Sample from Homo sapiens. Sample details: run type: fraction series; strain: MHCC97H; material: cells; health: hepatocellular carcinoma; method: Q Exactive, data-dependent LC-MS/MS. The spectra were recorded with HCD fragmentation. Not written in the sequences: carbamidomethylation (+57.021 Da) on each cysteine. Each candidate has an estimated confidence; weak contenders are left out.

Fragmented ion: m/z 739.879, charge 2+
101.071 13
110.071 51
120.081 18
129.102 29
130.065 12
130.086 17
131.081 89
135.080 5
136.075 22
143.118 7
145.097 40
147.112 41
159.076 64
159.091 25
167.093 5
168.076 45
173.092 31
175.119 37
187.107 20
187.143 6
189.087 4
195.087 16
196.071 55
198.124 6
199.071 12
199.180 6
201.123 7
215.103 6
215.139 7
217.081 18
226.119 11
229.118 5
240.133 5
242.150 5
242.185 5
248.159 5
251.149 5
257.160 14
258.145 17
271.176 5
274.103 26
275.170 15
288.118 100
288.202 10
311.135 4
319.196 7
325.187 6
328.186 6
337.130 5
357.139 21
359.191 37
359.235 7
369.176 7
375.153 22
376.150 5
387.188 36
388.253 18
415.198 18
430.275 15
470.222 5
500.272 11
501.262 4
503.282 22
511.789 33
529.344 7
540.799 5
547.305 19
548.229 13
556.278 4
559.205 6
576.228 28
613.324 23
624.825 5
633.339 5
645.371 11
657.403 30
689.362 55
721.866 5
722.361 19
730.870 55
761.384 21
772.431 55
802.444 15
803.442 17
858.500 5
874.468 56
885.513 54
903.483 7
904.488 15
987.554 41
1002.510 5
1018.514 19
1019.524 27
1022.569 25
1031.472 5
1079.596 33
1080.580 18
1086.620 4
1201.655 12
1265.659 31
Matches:
- [Acetyl]-GNWGHLDQVAALR (99%)
Modified residues: acetylation on the N-terminus | Calculated monoisotopic mass: 1477.7426 Da | From protein: Liver carboxylesterase 1 (CES1, P23141) | Location: 187-199 | Taxon: Homo sapiens
Peak identities: 101.071: immonium Q, 110.071: immonium H, 159.091: immonium W, 175.119: y1, 196.071: b2-H2O, 242.150: internal VAA, 271.176: y2-NH3, 288.202: y2, 359.235: y3, 430.275: y4, 503.282: y9-NH3²⁺, 511.789: y9²⁺, 529.344: y5, 576.228: b5-H2O, 624.825: y11-NH3²⁺, 633.339: y11²⁺, 657.403: y6, 730.870: prec-H2O²⁺, 772.431: y7, 885.513: y8, 1022.569: y9, 1031.472: b9-H2O, 1079.596: y10, 1265.659: y11